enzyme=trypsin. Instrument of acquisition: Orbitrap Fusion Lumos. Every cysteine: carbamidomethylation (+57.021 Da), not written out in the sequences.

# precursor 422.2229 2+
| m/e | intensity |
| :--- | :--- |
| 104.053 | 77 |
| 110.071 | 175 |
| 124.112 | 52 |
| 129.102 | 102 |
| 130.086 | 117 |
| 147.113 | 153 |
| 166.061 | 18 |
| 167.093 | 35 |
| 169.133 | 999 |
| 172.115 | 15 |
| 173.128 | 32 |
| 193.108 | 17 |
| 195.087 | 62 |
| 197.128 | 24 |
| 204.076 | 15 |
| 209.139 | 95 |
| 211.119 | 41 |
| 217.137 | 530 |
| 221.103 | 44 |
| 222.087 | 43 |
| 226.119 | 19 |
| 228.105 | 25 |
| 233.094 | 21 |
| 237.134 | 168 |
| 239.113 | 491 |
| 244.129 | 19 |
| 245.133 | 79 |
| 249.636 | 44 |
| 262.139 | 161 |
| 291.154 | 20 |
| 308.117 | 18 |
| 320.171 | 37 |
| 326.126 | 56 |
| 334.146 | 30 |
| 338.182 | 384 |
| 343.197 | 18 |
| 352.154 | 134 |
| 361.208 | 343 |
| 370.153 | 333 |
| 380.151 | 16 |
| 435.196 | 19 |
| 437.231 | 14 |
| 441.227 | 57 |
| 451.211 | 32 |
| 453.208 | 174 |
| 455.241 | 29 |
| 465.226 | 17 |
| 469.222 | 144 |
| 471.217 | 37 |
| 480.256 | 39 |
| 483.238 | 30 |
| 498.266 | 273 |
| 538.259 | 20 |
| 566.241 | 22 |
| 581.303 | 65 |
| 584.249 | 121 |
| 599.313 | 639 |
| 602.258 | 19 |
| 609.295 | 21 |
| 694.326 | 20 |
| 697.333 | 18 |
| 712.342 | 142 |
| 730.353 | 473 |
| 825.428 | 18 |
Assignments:
| m/z | ion |
|---|---|
| 147.113 | y1 |
| 262.139 | y2 |
| 361.208 | y3 |
| 498.266 | y4 |
| 249.636 | y4^2 |
| 599.313 | y5 |
| 730.353 | y6 |
| 245.133 | b2 |
| 483.238 | b4 |
| 697.333 | b6 |
| 129.102 | y1-18 |
| 130.086 | y1-17 |
| 244.129 | y2-18 |
| 343.197 | y3-18 |
| 480.256 | y4-18 |
| 581.303 | y5-18 |
| 291.154 | y5-18^2 |
| 712.342 | y6-18 |
| 465.226 | b4-18 |
| 217.137 | a2 |
| 455.241 | a4 |
| 209.139 | int. HV-28 |
| 211.119 | int. TH-28 |
| 221.103 | int. TH-18 |
| 233.094 | int. MT |
| 237.134 | int. HV |
| 239.113 | int. TH |
| 320.171 | int. THV-18 |
| 338.182 | int. THV |
| 370.153 | int. MTH |
| 453.208 | int. THVD |
| 469.222 | int. MTHV |
| 104.053 | immonium M |
| 110.071 | immonium H |
Putative IDs:
1. LMTHVDK, 0.99
PTMs: none; Molecular formula: C36H62N10O11S; Precursor mass error: -0.9 ppm; Backbone bonds with an ion: 6 of 6; Measured neutral mass: 842.431 Da; Residues whose order the peaks leave open: none